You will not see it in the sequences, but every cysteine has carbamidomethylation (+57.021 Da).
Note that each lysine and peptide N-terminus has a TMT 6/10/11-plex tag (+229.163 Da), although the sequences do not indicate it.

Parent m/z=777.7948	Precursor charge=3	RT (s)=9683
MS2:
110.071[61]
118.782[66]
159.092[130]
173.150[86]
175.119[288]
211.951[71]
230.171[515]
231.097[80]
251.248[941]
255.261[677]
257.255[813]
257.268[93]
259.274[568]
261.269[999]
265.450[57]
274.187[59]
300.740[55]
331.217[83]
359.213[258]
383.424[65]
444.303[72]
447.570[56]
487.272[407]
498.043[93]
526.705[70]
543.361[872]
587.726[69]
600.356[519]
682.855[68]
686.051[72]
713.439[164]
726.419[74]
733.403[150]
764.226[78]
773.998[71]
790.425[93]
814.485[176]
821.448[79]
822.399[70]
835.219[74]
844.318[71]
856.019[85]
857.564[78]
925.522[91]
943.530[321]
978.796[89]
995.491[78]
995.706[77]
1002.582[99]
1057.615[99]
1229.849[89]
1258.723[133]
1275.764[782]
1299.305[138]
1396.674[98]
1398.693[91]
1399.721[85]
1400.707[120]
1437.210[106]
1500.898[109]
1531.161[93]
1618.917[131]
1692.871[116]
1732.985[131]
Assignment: EQLLTEIPKYDGLVVR [0.99]
Modified residues: only the fixed ones
Molecular formula: C101[13C]8H181N23[15N]2O30
Intensity explained: 39%
Bonds covered: 11 of 15
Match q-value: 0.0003
Protein match: D-3-phosphoglycerate dehydrogenase (MGAL_10B088434, A0A8B6CAF7)
Residues: 38-53
Organism: Mytilus galloprovincialis
Residues whose order the peaks leave open: P8-K9, Y10-D11, G12-V14
Peak annotations: {"y5": 543.361, "y9": 1275.764, "b3": 600.356, "intact tag": 230.171, "b2": 487.272, "b6": 943.530, "y1": 175.119, "b1": 359.213, "b5": 814.485, "b4": 713.439, "internal-PKYD": 733.403, "internal-PKYDG": 790.425, "b6-H2O": 925.522, "a1": 331.217, "y7": 821.448, "y2": 274.187}

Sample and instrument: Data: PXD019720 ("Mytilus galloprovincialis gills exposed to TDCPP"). The sample derives from Mytilus galloprovincialis. Sample details: run type: fraction series; material: gills; mixed conditions: control, solvent control (acetone) and TDCPP 10 µg/L at 7 and 28 days; extract: high pH reversed-phase peptide fraction; fraction: fraction 5. Proteins were subjected to digestion with trypsin. Which instrument? LTQ Orbitrap Elite.